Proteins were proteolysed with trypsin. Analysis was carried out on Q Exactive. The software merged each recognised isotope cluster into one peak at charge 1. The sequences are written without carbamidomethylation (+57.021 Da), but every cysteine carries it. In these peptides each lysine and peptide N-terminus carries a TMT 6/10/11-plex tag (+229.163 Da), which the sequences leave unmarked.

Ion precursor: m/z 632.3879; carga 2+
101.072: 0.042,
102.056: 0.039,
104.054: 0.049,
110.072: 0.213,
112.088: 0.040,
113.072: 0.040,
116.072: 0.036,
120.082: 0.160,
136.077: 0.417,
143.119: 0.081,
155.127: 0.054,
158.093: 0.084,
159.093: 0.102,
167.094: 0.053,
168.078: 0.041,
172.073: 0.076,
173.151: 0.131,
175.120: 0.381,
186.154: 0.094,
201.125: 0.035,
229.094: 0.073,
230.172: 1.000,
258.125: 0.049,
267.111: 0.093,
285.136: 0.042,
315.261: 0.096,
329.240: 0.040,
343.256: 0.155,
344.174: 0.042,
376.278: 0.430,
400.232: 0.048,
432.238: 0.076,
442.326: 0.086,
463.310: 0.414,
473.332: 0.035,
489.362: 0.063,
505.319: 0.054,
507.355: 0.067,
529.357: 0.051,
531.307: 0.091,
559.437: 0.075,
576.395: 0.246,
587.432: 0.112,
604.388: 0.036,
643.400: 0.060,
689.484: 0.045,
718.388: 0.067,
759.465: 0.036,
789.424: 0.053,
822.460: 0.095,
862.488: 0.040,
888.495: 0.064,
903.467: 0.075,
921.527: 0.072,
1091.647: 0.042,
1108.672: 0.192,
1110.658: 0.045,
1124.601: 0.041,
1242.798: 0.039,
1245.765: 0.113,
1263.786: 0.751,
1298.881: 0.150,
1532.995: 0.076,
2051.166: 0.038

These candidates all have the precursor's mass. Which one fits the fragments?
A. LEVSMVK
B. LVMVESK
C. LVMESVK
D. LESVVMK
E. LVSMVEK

Which one? E, LVSMVEK.

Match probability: 0.90
Ions assigned: 102.056 imm E, 104.054 imm M, 230.172 whole tag, 315.261 a1, 343.256 b1, 376.278 y1, 442.326 b2, 505.319 y2, 529.357 b3, 604.388 y3, 759.465 b5, 822.460 y5, 921.527 y6